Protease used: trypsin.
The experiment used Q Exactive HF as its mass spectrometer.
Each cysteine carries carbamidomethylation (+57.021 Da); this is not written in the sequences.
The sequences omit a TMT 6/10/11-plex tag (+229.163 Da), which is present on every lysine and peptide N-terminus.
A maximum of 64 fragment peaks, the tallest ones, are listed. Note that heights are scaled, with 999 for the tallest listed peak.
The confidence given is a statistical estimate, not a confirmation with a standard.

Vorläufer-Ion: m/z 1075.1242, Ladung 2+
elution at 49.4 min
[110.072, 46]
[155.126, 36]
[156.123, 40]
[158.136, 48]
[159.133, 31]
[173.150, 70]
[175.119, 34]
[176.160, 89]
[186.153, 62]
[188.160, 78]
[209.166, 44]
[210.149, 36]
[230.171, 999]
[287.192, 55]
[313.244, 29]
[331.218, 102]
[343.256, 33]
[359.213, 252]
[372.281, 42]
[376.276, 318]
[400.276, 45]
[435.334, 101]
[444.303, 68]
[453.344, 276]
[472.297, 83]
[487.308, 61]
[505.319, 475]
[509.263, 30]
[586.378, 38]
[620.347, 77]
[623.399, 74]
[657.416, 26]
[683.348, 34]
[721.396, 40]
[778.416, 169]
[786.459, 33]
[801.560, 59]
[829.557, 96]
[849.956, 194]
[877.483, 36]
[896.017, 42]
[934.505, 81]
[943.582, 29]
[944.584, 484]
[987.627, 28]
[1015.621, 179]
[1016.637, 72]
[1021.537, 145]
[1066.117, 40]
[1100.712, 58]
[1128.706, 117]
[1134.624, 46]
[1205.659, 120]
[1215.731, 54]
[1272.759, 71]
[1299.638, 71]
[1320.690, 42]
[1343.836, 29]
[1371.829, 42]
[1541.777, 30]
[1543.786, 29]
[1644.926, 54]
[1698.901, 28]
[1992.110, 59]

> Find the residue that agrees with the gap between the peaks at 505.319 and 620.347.
With a residue mass of 115.027, aspartate (D) matches the gap of 115.028.

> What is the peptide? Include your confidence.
{"EIKDAISGVGTDEK": "very high"}

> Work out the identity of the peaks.
230.17  tag ion
331.22  a1
359.21  b1
376.28  y1
444.30  a2
472.30  b2
487.31  y2-H2O
505.32  y2
586.38  internal IKD
620.35  y3
657.42  internal IKDA
721.40  y4
778.42  y5
801.56  a3
829.56  b3
877.48  y6
896.02  y13++
934.51  y7
944.58  b4
987.63  a5
1015.62  b5
1021.54  y8
1066.12  p-H2O++
1100.71  a6
1128.71  b6
1134.62  y9
1205.66  y10
1215.73  b7
1272.76  b8
1320.69  y11
1343.84  a9
1371.83  b9
1644.93  b12

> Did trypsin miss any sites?
n = 1; after K3.